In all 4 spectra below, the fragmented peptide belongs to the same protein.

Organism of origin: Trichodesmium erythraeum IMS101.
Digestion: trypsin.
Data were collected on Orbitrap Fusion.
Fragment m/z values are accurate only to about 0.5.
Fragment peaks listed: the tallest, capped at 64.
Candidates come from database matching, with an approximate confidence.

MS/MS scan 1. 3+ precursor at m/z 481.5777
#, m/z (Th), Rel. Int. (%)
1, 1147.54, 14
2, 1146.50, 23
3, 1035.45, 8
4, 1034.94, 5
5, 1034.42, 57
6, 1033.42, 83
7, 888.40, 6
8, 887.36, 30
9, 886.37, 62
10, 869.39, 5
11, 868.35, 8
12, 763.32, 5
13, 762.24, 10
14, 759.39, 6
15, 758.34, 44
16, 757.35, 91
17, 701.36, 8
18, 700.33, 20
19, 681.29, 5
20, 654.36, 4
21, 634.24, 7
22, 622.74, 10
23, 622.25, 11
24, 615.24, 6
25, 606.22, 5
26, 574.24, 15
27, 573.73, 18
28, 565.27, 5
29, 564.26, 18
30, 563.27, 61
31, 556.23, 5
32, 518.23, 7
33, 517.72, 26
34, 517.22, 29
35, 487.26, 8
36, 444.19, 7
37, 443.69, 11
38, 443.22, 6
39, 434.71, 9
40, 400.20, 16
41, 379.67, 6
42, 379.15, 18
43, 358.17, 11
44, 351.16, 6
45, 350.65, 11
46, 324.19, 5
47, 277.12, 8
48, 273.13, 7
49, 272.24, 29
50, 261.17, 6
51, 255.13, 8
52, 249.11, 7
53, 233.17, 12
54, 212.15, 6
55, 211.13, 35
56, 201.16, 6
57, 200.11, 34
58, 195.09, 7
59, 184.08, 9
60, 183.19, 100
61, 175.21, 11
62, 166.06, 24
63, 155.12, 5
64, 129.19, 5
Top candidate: AQPLFEGHYQPR
Posterior probability: 0.99
Assigned peaks: {"y1": 175.21, "b2": 200.11, "y2-NH3": 255.13, "y2": 272.24, "y5++": 350.65, "y6++": 379.15, "y3": 400.20, "y7-H2O++": 434.71, "y7++": 443.69, "y8++": 517.22, "y4": 563.27, "y4 isotope": 564.26, "y9++": 573.73, "y10++": 622.25, "y5": 700.33, "y5 isotope": 701.36, "y6": 757.35, "y6 isotope": 758.34, "y7-H2O": 868.35, "y7": 886.37, "y7 isotope": 887.36, "y8": 1033.42, "y8 isotope": 1034.42, "y9": 1146.50, "y9 isotope": 1147.54}

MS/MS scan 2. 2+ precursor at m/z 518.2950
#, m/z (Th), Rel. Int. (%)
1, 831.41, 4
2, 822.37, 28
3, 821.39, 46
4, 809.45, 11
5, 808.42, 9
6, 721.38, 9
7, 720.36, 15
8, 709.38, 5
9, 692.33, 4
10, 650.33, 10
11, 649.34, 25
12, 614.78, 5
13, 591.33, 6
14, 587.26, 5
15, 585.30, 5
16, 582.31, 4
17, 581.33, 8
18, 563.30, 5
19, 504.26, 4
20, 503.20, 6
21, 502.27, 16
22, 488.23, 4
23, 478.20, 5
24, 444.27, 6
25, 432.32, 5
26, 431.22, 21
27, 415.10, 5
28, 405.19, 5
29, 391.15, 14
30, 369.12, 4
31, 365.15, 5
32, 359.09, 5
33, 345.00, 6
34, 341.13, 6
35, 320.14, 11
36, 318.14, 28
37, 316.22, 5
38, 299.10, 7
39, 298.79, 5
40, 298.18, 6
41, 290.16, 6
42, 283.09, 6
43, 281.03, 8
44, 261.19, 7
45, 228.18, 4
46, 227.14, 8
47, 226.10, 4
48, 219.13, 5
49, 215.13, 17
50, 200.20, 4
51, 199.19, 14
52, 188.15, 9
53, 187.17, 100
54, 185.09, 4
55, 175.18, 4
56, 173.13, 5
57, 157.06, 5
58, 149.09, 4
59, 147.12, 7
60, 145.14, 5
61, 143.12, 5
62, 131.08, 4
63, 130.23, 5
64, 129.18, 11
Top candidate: TLTAFAIGNK
Posterior probability: 0.99
Assigned peaks: {"y1": 147.12, "a2": 187.17, "b2": 215.13, "y2": 261.19, "b3-H2O": 298.18, "b3": 316.22, "y3": 318.14, "b4-H2O": 369.12, "y4": 431.22, "y4 isotope": 432.32, "y5": 502.27, "y5 isotope": 503.20, "b6-H2O": 587.26, "y6": 649.34, "y6 isotope": 650.33, "y7": 720.36, "y7 isotope": 721.38, "y8": 821.39, "y8 isotope": 822.37}

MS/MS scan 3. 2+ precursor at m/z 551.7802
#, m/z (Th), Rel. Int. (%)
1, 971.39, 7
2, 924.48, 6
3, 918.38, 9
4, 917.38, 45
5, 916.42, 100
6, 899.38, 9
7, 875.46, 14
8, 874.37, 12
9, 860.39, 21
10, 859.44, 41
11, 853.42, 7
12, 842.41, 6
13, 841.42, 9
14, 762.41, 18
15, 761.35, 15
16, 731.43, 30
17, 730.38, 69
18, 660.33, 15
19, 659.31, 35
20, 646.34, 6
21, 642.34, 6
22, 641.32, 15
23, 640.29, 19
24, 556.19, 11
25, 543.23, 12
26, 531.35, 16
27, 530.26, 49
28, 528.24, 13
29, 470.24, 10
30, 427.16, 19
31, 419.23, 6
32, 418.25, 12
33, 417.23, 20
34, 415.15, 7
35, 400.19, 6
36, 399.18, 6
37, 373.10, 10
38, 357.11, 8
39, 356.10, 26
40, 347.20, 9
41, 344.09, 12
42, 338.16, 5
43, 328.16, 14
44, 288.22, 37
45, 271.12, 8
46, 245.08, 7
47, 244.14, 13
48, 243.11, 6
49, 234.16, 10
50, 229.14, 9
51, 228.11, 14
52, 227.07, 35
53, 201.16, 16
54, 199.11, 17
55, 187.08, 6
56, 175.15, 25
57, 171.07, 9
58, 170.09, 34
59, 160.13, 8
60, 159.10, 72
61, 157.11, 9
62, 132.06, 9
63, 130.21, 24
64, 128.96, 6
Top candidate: WGEAEIELR
Posterior probability: 0.99
Assigned peaks: {"y1-H2O": 157.11, "y1": 175.15, "b2": 244.14, "y2-NH3": 271.12, "y2": 288.22, "b3": 373.10, "y3-H2O": 399.18, "y3": 417.23, "y4": 530.26, "y4 isotope": 531.35, "y5": 659.31, "y5 isotope": 660.33, "y6": 730.38, "y6 isotope": 731.43, "y7-H2O": 841.42, "y7": 859.44, "y7 isotope": 860.39, "y8-NH3": 899.38, "y8": 916.42, "y8 isotope": 917.38}

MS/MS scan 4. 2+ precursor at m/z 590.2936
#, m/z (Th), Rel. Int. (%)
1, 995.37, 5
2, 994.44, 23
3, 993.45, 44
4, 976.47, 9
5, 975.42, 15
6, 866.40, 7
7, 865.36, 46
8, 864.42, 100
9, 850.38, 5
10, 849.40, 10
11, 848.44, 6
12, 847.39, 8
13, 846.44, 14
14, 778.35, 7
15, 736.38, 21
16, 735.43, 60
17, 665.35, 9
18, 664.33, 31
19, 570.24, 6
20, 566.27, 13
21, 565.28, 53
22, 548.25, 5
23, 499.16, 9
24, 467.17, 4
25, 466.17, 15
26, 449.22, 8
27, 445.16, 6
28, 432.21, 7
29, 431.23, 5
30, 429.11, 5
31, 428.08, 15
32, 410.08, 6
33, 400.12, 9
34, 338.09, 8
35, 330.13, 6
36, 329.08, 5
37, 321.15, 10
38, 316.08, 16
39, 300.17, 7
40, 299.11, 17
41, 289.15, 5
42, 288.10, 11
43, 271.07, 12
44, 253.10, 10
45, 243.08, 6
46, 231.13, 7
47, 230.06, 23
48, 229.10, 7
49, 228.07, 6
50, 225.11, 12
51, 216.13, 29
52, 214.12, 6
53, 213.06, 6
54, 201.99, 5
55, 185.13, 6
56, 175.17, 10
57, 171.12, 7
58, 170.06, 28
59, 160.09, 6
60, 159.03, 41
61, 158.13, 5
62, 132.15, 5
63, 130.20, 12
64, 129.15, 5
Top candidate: WEEAVVQYR
Posterior probability: 0.99
Assigned peaks: {"y1-NH3": 158.13, "y1": 175.17, "a2": 288.10, "b2-NH3": 299.11, "b2": 316.08, "y2-NH3": 321.15, "y2": 338.09, "b3-NH3": 428.08, "b3-NH3 isotope": 429.11, "b3": 445.16, "y3-NH3": 449.22, "y3": 466.17, "y3 isotope": 467.17, "y4-NH3": 548.25, "y4": 565.28, "y4 isotope": 566.27, "y5": 664.33, "y5 isotope": 665.35, "y6": 735.43, "y6 isotope": 736.38, "y7-H2O": 846.44, "y7": 864.42, "y7 isotope": 865.36, "y8-H2O": 975.42, "y8": 993.45, "y8 isotope": 994.44}

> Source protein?
Tetratricopeptide TPR_2 (Tery_3239, Q10ZH0).

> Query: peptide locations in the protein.
TLTAFAIGNK (2-11), WEEAVVQYR (266-274), WGEAEIELR (300-308), AQPLFEGHYQPR (438-449).

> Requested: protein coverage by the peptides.
40 of 955 residues; coverage 4%.